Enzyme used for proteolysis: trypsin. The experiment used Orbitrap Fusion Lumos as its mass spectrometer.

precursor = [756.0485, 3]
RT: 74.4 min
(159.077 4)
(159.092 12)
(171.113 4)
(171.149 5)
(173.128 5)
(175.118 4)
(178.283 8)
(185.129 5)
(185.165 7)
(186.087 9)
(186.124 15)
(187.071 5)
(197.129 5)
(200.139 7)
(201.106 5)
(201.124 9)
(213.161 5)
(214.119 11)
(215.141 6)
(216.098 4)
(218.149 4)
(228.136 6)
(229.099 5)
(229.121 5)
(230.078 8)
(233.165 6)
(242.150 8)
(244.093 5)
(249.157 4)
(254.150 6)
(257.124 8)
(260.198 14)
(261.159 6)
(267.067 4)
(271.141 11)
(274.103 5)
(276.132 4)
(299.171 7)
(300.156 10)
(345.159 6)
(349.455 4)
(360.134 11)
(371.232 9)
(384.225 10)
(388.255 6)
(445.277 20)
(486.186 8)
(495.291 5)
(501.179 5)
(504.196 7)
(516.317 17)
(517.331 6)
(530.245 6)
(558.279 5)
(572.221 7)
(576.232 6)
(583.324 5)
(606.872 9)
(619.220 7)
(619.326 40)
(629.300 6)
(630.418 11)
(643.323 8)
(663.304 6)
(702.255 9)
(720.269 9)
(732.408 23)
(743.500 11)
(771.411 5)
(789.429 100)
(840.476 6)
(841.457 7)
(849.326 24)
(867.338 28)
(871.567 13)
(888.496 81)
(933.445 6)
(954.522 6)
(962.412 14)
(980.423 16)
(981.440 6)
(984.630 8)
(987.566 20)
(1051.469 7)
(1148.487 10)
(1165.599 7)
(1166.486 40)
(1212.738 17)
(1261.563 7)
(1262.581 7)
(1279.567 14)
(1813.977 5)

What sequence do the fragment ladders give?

Neutral precursor mass: 2265.124 Da, from m/z 756.0485 at charge 3+.

y ladder (C-terminus first), start = water + proton (19.018):
y2 260.198: +241.180 = possibly K + L/I
y3 388.255: +128.057 = Q
y4 445.277: +57.022 = G
y5 516.317: +71.040 = A
y6 619.326: +103.009 = C
y7 732.408: +113.082 = L/I
y8 789.429: +57.021 = G
y9 888.496: +99.067 = V
y10 987.566: +99.070 = V
Taking the last y ion from MH+ leaves 1278.56 = an open gap

We read the b series from the N-terminus, starting from a proton (1.007):
b ion 274.103: +273.096 = possibly C(+57.02) + L/I, or S + W
b ion 504.196: +230.093 = possibly E + T, or M + V
b ion 619.220: +115.024 = D
b ion 720.269: +101.049 = T
b ion 867.338: +147.069 = F
b ion 980.423: +113.085 = L/I
b ion 1051.469: +71.046 = A
b ion 1166.486: +115.017 = D
b ion 1279.567: +113.081 = L/I

So far the sequence reads <gap 273.096><gap 230.093>DTFLADLVVGLCAGQ<gap 241.180>, with masses in place of the unread parts. L is written for L/I.

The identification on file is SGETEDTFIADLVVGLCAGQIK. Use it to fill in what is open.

- SGE: calculated 273.096, observed 273.096
- TE: calculated 230.090, observed 230.093
- IK: calculated 241.179, observed 241.180
The whole peptide comes to 2265.120 Da, against 2265.124 measured.

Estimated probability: 0.99
Marked peaks:
789.429	y8
888.496	y9
619.326	y6
1166.486	b11
867.338	b8
849.326	b8-H2O
732.408	y7
987.566	y10
445.277	y4
516.317	y5
980.423	b9
260.198	y2
962.412	b9-H2O
1279.567	b12
360.134	internal CAGQ
300.156	internal IAD
1148.487	b11-H2O
720.269	b7
371.232	y3-NH3
186.087	internal GQ
702.255	b7-H2O
242.150	internal QI
257.124	internal AGQ
486.186	b5-H2O
185.165	internal LV-CO
504.196	b5
1261.563	b12-H2O
619.220	b6
299.171	internal GQI
1051.469	b10
345.159	internal GLCA
388.255	y3
233.165	internal FI-CO
261.159	internal FI
274.103	b3
187.071	internal GE
185.129	internal IA
213.161	internal LV
171.113	internal GL
159.077	internal GE-CO